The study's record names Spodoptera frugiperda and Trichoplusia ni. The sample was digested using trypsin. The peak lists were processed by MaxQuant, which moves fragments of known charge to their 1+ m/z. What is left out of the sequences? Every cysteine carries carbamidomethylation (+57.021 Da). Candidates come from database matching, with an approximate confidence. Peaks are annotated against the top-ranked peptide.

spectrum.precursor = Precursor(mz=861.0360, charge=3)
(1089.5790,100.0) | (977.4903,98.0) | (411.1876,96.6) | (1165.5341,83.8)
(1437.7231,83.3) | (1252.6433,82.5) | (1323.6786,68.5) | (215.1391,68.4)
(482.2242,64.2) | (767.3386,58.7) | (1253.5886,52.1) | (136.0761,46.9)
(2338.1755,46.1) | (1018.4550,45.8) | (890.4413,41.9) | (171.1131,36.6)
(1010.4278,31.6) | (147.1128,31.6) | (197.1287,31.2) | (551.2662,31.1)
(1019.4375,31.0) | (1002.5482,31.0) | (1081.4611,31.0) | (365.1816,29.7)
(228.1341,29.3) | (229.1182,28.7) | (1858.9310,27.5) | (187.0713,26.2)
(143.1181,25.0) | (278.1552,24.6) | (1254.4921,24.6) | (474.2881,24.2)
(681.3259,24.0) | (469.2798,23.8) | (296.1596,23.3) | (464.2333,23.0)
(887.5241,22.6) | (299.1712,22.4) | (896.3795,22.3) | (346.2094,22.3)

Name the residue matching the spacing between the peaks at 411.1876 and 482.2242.
The separation is 71.0366, consistent with alanine (A) at residue mass 71.0371.

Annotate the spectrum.
- y1 +K, 147.1128
- y2 +M, 278.1552
- y3 +W, 464.2333
- y4 +S, 551.2662
- y6 +SE, 767.3386
- y7 +E, 896.3795
- y8 +N, 1010.4278
- y9 +A, 1081.4611
- b3 +(pyro)-QLA, 296.1596
- b4 +D, 411.1876
- b5 +A, 482.2242
- b10, 1018.4550
- b11 +F, 1165.5341
- a2, 197.1287
- Y immonium, 136.0761

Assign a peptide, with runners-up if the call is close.
(pyro)-QLADAAEAHQFYGDANESESWMK
Est. probability: 0.99
Runners-up: -

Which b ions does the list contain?
b3, b4, b5, b10 and b11.

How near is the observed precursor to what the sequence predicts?
Theory gives m/z 861.0361; the error is then -0.1 ppm.

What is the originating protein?
Spectrin beta chain, non-erythrocytic 1 isoform X1 (LOC113507246, A0A7E5WZP3, Trichoplusia ni), residues 747 to 769.